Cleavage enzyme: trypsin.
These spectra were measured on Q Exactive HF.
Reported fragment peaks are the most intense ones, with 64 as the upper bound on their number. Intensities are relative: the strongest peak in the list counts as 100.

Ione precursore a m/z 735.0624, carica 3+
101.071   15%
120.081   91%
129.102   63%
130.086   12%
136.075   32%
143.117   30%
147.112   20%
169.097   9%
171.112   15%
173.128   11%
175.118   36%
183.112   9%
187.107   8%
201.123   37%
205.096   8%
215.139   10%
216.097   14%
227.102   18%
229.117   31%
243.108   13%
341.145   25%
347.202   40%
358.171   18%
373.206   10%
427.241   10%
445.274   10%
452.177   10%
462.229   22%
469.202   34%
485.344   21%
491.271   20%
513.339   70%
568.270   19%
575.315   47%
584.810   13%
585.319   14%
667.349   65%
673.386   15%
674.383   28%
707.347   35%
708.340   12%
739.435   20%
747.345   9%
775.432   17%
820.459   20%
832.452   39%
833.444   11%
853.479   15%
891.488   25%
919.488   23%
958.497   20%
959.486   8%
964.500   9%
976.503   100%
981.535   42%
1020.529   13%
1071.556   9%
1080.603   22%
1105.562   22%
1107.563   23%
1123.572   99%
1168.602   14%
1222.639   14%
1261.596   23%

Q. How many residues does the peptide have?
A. A total of 21 residues.

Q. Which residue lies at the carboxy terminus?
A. Arginine, i.e. R.

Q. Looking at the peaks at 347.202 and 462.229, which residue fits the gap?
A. Gap: 115.027 | Match: aspartate (D) | Residue mass: 115.027

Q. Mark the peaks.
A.
y1: 175.118
y3: 347.202
y4: 462.229
y5: 575.315
y6: 674.383
y7: 775.432
y8: 832.452
y9: 919.488
y10: 976.503
y11: 1123.572
b5: 513.339
b10: 1080.603
y10-H2O: 958.497
y10-NH3: 959.486
y11-H2O: 1105.562
a5: 485.344
GL-CO internal: 143.117
GL internal: 171.112
TV-CO internal: 173.128
TV-H2O internal: 183.112
TV internal: 201.123
FG internal: 205.096
IT internal: 215.139
LD internal: 229.117
NQ internal: 243.108
PDNQI internal: 568.270
imm. Q: 101.071
imm. F: 120.081

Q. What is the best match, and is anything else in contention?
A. KITGLPDNQIFGSGTVLDTAR
Reliability: near certain, 98%